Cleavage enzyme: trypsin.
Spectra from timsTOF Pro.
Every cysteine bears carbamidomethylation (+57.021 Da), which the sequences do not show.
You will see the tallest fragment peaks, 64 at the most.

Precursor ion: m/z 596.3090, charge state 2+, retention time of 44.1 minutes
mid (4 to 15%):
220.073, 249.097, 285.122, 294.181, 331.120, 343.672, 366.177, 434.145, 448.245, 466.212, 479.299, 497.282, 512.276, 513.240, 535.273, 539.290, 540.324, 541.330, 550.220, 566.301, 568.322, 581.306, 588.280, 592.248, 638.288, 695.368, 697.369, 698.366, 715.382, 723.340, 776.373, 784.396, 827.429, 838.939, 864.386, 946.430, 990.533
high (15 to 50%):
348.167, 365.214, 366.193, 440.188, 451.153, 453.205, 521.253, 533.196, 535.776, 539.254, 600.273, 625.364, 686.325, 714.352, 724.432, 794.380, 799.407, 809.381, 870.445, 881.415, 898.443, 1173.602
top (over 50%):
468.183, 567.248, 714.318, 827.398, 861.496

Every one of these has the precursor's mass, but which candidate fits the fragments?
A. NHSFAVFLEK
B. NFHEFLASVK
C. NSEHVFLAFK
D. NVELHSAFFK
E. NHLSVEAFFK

The answer is NSEHVFLAFK, option C.

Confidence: 99%
Fragment matches: 294.181 is y2 | 331.120 is b3 | 348.167 is int(EHV-H2O) | 365.214 is y3 | 366.177 is int(EHV) | 440.188 is a4 | 451.153 is b4-NH3 | 453.205 is int(SEHV) | 468.183 is b4 | 497.282 is int(HVFL) | 513.240 is int(EHVF) | 539.254 is a5 | 539.290 is y9++ | 550.220 is b5-NH3 | 567.248 is b5 | 625.364 is y5 | 686.325 is a6 | 714.318 is b6 | 724.432 is y6 | 799.407 is a7 | 809.381 is b7-H2O | 827.398 is b7 | 861.496 is y7 | 870.445 is a8 | 881.415 is b8-NH3 | 898.443 is b8 | 990.533 is y8